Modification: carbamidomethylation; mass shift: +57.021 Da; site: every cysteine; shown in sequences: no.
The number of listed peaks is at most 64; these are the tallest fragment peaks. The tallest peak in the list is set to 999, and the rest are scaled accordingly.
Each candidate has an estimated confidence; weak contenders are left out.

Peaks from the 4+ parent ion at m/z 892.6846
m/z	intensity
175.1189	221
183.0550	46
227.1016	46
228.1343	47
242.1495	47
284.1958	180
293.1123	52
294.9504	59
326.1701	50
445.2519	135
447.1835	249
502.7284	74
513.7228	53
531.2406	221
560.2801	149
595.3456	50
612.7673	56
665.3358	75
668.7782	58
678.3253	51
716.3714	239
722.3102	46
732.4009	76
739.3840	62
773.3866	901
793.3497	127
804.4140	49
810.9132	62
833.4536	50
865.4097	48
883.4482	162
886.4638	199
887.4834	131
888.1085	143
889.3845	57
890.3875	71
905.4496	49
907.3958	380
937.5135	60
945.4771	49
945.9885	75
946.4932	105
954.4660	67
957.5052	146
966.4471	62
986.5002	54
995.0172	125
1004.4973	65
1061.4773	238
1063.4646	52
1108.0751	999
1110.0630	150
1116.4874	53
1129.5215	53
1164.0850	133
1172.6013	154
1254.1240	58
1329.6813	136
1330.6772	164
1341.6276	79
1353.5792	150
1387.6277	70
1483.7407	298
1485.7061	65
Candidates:
1. (ac)-KCFSIDNPGYEPEVVAVHPGGDTVAIGGVDGNVR, 0.99
Formula: C155H239N43O52S | Error: -0.2 ppm | Explained intensity: 78% | Bonds covered: 19 of 33 | Taxon: Homo sapiens | Stretches of unproven order: K1-I5, P12-E13, V15-V17, P19-G20, G21-V24, G28-V29, G31-V33
Peak identities: 175.1189 y1, 227.1016 internal-EP, 228.1343 internal-IGG, 242.1495 internal-AIG, 284.1958 internal-VAI, 293.1123 internal-YE, 326.1701 internal-PEV, 445.2519 y4, 447.1835 internal-PGYE, 502.7284 b8 2+, 531.2406 b9 2+, 560.2801 y5, 595.3456 internal-PEVVAV, 612.7673 b10 2+, 665.3358 y14 2+, 668.7782 b11-NH3 2+, 678.3253 b5, 716.3714 y7, 773.3866 y8, 793.3497 b6, 810.9132 y17 2+, 886.4638 y9, 889.3845 b7-H2O, 890.3875 b7-NH3, 907.3958 b7, 945.4771 y20 2+, 957.5052 y10, 986.5002 y21-NH3 2+, 995.0172 y21 2+, 1061.4773 b9, 1108.0751 y23 2+, 1164.0850 y24-NH3 2+, 1172.6013 y24 2+, 1254.1240 y25 2+, 1329.6813 y14, 1330.6772 y14 isotope, 1341.6276 b25 2+, 1353.5792 b11, 1483.7407 y16

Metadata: The sample was prepared from Homo sapiens. Sample details: run type: fraction series; strain: Jurkat; material: cell lysate; extract: ubiquitinated peptides (COFRADIC enrichment); method: Q Exactive. Proteins were cut into peptides with trypsin. Precursors were fragmented using HCD.